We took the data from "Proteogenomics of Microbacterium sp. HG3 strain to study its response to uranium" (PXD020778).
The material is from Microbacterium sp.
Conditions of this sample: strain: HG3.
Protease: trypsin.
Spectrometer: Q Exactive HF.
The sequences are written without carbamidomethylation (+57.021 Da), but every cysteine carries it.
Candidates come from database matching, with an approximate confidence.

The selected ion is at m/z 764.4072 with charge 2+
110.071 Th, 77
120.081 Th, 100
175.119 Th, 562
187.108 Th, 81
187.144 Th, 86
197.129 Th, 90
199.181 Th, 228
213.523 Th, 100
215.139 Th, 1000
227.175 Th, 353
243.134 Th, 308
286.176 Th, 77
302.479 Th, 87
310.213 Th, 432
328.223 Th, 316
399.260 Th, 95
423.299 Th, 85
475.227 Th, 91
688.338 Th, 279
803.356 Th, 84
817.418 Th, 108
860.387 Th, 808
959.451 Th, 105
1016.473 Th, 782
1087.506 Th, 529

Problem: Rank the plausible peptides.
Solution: LLTLAGVGDAAANADR
Posterior probability: 99%
Other candidates: n/a

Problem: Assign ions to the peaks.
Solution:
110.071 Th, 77 [n/a]
120.081 Th, 100 [n/a]
175.119 Th, 562 [y1]
187.108 Th, 81 [n/a]
187.144 Th, 86 [internal LT-CO]
197.129 Th, 90 [internal LT-H2O]
199.181 Th, 228 [a2]
213.523 Th, 100 [n/a]
215.139 Th, 1000 [internal LT]
227.175 Th, 353 [b2]
243.134 Th, 308 [n/a]
286.176 Th, 77 [internal TLA]
302.479 Th, 87 [n/a]
310.213 Th, 432 [b3-H2O]
328.223 Th, 316 [b3]
399.260 Th, 95 [internal LTLA]
423.299 Th, 85 [b4-H2O]
475.227 Th, 91 [y4]
688.338 Th, 279 [y7]
803.356 Th, 84 [y8]
817.418 Th, 108 [n/a]
860.387 Th, 808 [y9]
959.451 Th, 105 [y10]
1016.473 Th, 782 [y11]
1087.506 Th, 529 [y12]